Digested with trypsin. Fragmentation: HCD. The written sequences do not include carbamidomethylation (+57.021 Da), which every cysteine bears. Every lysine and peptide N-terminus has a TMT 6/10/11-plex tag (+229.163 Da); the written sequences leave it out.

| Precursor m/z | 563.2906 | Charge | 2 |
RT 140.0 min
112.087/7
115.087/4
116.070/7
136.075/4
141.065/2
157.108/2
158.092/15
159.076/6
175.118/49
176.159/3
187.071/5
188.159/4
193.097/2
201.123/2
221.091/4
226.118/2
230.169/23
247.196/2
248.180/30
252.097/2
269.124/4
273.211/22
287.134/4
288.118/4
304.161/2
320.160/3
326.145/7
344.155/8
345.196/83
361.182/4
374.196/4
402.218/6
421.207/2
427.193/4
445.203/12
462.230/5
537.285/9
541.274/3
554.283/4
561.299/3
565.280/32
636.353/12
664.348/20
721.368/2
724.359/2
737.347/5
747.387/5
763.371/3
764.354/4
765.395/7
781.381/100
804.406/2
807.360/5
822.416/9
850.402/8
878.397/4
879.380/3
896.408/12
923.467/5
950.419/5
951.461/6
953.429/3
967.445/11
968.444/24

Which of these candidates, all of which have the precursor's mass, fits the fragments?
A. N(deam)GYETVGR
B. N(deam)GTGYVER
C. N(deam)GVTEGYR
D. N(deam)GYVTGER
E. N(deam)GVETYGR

D, i.e. N(deam)GYVTGER. Count the b and y ions that match: 8 for A, 8 for B, 6 for C, 14 for D and 6 for E.

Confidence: 99%
Peaks accounted for: 175.12 [y1], 304.16 [y2], 361.18 [y3], 462.23 [y4], 561.30 [y5], 724.36 [y6], 781.38 [y7], 345.20 [b1], 402.22 [b2], 565.28 [b3], 664.35 [b4], 765.40 [b5], 822.42 [b6], 951.46 [b7], 157.11 [y1-H2O], 158.09 [y1-NH3], 287.13 [y2-NH3], 344.16 [y3-NH3], 445.20 [y4-NH3], 763.37 [y7-H2O], 764.35 [y7-NH3], 747.39 [b5-H2O], 804.41 [b6-H2O], 537.29 [a3], 636.35 [a4], 923.47 [a7], 554.28 [precursor-H2O++], 141.07 [int(TG-H2O)], 159.08 [int(TG)], 187.07 [int(GE)], 193.10 [int(GY-CO)], 201.12 [int(VT)], 221.09 [int(GY)], 288.12 [int(TGE)], 320.16 [int(GYV)], 421.21 [int(GYVT)], 112.09 [imm R-NH3], 136.08 [imm Y], 230.17 [tag ion]